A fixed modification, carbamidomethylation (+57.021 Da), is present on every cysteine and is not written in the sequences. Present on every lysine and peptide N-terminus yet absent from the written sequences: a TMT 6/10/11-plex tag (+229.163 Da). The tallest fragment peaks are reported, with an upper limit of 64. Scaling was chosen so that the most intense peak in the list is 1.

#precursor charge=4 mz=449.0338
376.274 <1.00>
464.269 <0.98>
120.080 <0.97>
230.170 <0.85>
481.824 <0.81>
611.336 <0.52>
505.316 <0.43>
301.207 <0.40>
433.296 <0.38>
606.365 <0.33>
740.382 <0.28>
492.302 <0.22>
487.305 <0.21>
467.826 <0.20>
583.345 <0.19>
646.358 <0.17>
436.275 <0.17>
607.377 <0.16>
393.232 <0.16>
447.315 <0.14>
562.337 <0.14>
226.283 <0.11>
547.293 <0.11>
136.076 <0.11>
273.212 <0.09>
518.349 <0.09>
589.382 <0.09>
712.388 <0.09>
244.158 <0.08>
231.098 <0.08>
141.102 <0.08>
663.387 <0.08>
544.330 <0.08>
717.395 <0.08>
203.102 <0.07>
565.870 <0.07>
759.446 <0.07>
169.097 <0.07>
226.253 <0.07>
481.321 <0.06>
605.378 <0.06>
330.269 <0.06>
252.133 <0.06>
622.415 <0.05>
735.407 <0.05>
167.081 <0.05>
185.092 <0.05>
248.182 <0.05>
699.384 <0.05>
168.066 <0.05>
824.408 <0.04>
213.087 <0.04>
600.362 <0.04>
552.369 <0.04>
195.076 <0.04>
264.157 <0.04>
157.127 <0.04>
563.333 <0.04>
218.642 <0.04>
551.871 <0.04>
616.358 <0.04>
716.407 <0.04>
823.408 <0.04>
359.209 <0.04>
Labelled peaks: 136.076 = immonium Y; 230.170 = tag ion; 376.274 = y1; 393.232 = b1; 433.296 = y2; 481.824 = b4^2; 492.302 = b2; 544.330 = y3-H2O; 562.337 = y3; 565.870 = b6^2; 605.378 = b3; 646.358 = y4-NH3; 663.387 = y4; 716.407 = y5-H2O; 717.395 = y5-NH3
Sequence: YVLKPATEGK
Confidence: high
PTMs: only the fixed ones; Elemental formula: C75[13C]12H144N15[15N]3O21; Calculated monoisotopic mass: 1792.1067 Da; Error: -0.3 ppm; Backbone bonds with an ion: 8 of 9; Observed mass: 1792.106 Da

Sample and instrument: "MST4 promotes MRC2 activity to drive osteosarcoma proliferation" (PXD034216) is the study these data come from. The sample under study is from Homo sapiens. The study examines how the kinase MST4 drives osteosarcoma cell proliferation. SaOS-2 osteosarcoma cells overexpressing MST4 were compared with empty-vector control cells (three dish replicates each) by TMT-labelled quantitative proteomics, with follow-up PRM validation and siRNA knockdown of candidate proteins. Sample conditions: strain: SaOS-2; material: osteosarcoma cells; tmt mix: MST4 overexpression and empty vector control, three replicates each. Protease used: trypsin. The instrument in this experiment was Orbitrap Fusion; ions were fragmented by HCD.